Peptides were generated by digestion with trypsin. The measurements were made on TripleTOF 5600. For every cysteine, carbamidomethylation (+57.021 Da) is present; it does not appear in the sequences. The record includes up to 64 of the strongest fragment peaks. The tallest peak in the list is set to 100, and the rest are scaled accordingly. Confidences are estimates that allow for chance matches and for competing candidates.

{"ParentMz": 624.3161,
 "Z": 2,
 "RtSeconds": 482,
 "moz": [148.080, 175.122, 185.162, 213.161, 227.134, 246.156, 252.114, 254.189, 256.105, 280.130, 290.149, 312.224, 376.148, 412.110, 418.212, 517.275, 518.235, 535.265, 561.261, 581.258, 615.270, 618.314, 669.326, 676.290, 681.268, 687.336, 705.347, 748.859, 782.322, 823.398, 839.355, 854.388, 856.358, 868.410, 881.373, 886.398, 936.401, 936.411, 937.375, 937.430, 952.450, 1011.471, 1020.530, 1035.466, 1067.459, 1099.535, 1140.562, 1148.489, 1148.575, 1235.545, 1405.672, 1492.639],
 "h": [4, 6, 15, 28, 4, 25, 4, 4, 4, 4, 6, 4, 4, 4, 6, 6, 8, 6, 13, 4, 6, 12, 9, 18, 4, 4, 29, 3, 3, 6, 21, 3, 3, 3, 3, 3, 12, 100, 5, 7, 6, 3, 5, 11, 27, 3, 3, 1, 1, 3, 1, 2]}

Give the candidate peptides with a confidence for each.
VLVPYDAEDAR, probability 99%

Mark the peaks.
213.16 = b2, 246.16 = y2, 839.36 = y7, 676.29 = y6, 185.16 = a2, 561.26 = y5, 936.40 = y8, 1035.47 = y9, 518.24 = y9++, 175.12 = y1, 312.22 = b3, 376.15 = internal-PYD, 1148.58 = y10

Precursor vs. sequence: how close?
Error in ppm: -1.4 (calculated m/z 624.3170).

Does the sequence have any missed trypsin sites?
Zero.

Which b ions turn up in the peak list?
b2 and b3.

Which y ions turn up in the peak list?
y1, y2, y5, y6, y7, y8, y9 and y10.